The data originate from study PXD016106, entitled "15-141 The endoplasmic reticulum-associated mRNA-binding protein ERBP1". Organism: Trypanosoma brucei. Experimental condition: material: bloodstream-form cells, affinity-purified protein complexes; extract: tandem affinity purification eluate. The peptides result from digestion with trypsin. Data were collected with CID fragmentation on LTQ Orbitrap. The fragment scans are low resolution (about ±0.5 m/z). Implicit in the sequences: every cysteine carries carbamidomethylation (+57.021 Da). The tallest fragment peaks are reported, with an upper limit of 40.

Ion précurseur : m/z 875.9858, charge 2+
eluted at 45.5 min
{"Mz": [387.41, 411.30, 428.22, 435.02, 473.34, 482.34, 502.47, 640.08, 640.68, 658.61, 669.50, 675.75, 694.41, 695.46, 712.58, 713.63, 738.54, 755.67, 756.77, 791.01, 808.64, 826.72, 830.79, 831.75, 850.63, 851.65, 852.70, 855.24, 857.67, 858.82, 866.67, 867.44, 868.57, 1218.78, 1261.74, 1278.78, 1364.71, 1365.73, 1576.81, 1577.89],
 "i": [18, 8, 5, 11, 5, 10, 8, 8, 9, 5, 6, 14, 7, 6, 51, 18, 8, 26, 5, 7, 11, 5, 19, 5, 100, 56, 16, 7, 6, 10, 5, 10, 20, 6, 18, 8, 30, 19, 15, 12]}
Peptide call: IGACAPVVDIPRDIVR, probability 0.99
Modified residues: only the fixed ones; Theoretical neutral mass: 1749.9560 Da; Intensity explained: 63%; Bonds covered: 9 of 15; Protein match: Uncharacterized protein (Tb10.61.3130, Q388M0); Location: 566-581; Protein's organism: Trypanosoma brucei; Precursor neutral mass: 1749.957 Da; Stretches of unproven order: I1-G2, A3-C4, P6-V7, V8-D9, I10-P11, I14-V15
Fragment ions:
y7-H2O: 850.63
y7-H2O isotope: 851.65
b13: 1364.71
y6 or y13++: 755.67
y7: 868.57
b13 isotope: 1365.73
y3: 387.41
y11-NH3: 1261.74
b15: 1576.81
y12++: 675.75
b15 isotope: 1577.89
y11++: 640.08
y4: 502.47
y6-NH3: 738.54
y11: 1278.78
y14++: 791.01
b7: 669.50
y5: 658.61
b5: 473.34